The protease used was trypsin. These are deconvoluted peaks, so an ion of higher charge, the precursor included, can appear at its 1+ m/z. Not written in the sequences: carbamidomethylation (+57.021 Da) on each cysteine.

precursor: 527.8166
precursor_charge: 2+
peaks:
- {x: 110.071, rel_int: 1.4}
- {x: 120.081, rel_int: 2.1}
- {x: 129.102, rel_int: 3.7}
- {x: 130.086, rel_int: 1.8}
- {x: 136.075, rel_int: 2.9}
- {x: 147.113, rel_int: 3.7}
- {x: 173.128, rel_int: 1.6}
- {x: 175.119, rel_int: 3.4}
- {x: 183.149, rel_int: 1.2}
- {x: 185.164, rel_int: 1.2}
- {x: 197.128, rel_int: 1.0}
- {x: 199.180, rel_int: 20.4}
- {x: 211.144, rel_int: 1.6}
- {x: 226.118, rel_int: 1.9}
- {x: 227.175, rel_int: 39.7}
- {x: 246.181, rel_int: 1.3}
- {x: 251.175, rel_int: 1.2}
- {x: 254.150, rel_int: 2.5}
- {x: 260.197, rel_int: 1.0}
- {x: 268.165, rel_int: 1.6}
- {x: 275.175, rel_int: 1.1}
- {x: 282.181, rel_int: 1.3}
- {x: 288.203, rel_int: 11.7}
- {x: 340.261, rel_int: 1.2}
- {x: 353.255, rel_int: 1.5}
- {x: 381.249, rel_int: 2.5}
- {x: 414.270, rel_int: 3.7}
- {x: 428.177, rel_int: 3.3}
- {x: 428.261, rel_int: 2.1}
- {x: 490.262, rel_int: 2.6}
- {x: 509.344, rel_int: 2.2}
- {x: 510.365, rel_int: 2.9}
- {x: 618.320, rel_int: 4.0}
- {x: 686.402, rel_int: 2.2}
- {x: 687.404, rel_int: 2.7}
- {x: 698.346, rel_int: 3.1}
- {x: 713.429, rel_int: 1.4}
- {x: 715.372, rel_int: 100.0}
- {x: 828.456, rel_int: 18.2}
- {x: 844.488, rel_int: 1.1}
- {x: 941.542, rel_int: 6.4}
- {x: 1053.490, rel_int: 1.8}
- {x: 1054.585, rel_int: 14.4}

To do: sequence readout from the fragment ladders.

The 2+ precursor ion, m/z 527.8166, has neutral mass 1053.619 Da.

y series | from C-terminus | start H2O + H+ (19.018):
y1 175.119: +156.101 = R
y2 288.203: +113.084 = L/I
y4 490.262: +202.059 = possibly A + M, or D + S (order not shown)
y5 618.320: +128.058 = Q
y6 715.372: +97.052 = P
y7 828.456: +113.084 = L/I
y8 941.542: +113.086 = L/I
Delta mass, final y ion to intact peptide (MH+): 113.08 = L/I

The b ions, taken from the N-terminus, build up from a proton (1.007):
b2 227.175: +226.168 = possibly L/I + L/I
b3 340.261: +113.086 = L/I

These singly charged ions give only part of the sequence: LLLPQ<202.059>LR. Any L could be I.

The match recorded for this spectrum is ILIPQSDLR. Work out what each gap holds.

SD weighs 202.059, for the gap of 202.059.
The whole peptide comes to 1053.618 Da, against 1053.619 measured.

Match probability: 99%
What each peak is:
y6 715.372
b2 227.175
a2 199.180
y7 828.456
y2 288.203
y8 941.542
y5 618.320
y1 175.119
int PQSD 428.177
y6-NH3 698.346
y4 490.262
int PQ 226.118
int IP 211.144
b3 340.261
int IP-CO 183.149